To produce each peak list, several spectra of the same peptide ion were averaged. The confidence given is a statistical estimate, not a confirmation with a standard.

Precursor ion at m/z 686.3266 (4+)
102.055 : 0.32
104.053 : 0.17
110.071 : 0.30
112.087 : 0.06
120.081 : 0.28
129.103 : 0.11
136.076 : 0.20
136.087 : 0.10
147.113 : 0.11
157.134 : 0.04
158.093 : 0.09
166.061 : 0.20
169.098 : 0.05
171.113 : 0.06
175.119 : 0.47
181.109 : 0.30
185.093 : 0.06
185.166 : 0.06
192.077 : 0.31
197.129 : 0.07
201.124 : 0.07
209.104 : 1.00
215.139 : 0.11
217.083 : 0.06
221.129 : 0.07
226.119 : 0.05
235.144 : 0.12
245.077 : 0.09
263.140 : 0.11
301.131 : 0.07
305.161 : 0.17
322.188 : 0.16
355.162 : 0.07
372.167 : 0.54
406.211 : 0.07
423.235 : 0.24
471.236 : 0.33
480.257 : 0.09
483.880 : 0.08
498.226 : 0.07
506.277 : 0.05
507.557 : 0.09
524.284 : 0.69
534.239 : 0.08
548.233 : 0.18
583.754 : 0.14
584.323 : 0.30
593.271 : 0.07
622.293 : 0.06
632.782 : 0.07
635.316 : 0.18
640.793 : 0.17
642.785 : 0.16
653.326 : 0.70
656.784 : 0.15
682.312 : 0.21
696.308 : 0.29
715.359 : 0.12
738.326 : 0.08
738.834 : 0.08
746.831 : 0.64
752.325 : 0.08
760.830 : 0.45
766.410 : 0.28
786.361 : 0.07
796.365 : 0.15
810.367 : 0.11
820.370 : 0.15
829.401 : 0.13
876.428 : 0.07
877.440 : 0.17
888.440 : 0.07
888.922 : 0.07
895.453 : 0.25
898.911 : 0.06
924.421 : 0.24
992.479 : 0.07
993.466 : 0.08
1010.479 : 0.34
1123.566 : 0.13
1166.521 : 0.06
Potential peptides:
#1 AHYVLMNVEAPQEVIDELETTFR with a potassium ion in place of a proton (+37.956 Da); the site is not settled (99%)
Source protein: Small ribosomal subunit protein bS6 (rpsF, P02358); Taxon: Escherichia coli
Labelled peaks: imm. E = 102.055, imm. M = 104.053, imm. H = 110.071, imm. R-NH3 = 112.087, imm. F = 120.081, imm. Y = 136.076, y1-NH3+ = 158.093, int AP = 169.098, y1+ = 175.119, a2+ = 181.109, b2+ = 209.104, int DE-CO = 217.083, int PQ = 226.119, int YV-CO = 235.144, int DE = 245.077, int YV = 263.140, int HY = 301.131, y2-NH3+ = 305.161, y2+ = 322.188, int PQE = 355.162, b3+ = 372.167, y3-NH3+ = 406.211, y3+ = 423.235, b4+ = 471.236, y4-H2O+ = 506.277, y4+ = 524.284, b9++ = 548.233, b10++ = 583.754, b5+ = 584.323, y5-H2O+ = 635.316, y5+ = 653.326, b12++ = 696.308, b6+ = 715.359, b13-NH3++ = 752.325, b13++ = 760.830, y6+ = 766.410, b14++ = 810.367, b7+ = 829.401, y7-H2O+ = 877.440, y7+ = 895.453, y15-H2O++ = 898.911, b16++ = 924.421, y8+ = 1010.479, y9+ = 1123.566

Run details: The sample under study is from Escherichia coli. Fragment ions were generated by HCD.